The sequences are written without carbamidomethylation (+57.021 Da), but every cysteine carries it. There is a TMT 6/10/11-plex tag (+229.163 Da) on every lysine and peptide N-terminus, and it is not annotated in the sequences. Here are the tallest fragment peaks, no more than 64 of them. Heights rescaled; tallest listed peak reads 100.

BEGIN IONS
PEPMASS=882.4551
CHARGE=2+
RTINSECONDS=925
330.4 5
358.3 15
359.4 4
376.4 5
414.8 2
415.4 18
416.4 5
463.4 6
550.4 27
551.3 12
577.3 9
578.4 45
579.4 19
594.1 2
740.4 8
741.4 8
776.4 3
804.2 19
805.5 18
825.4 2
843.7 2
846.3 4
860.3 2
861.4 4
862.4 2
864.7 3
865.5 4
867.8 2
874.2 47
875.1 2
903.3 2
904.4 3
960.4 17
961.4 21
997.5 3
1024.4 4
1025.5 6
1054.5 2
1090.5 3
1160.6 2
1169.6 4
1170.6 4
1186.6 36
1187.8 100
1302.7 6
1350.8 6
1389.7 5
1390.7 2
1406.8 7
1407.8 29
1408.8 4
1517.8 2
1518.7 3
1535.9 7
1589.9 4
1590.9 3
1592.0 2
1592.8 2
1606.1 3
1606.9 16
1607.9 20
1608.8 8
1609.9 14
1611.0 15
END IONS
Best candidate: QGYPEGYYNSK, confident, 99%
Elemental formula: C75[13C]8H120N16[15N]2O24; Calculated mass: 1762.8932 Da; Bonds covered: 9 of 10; Species: Mus musculus; Measured neutral mass: 1762.896 Da; Order not fixed by the main ion series: P4-E5
Peak annotations: a1 at 330.4 | b1 at 358.3 | y1 at 376.4 | b2 at 415.4 | b2 13C at 416.4 | y2 at 463.4 | a3 at 550.4 | y3 at 577.3 | b3 at 578.4 | b3 13C at 579.4 | y4 at 740.4 | a5 at 776.4 | b5 at 804.2 | b6 at 861.4 | b6 13C at 862.4 | y6 at 960.4 | b7 at 1024.4 | y8 at 1186.6 | b8 at 1187.8 | y10-NH3 at 1389.7 | y10-NH3 13C at 1390.7 | y10 at 1406.8

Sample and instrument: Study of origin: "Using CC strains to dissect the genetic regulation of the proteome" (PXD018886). The sample was obtained from Mus musculus. Peptides were generated by digestion with trypsin. Fragment spectra were generated by CID and measured on Orbitrap Fusion Lumos. MS2 resolution: low (0.5 m/z tolerance).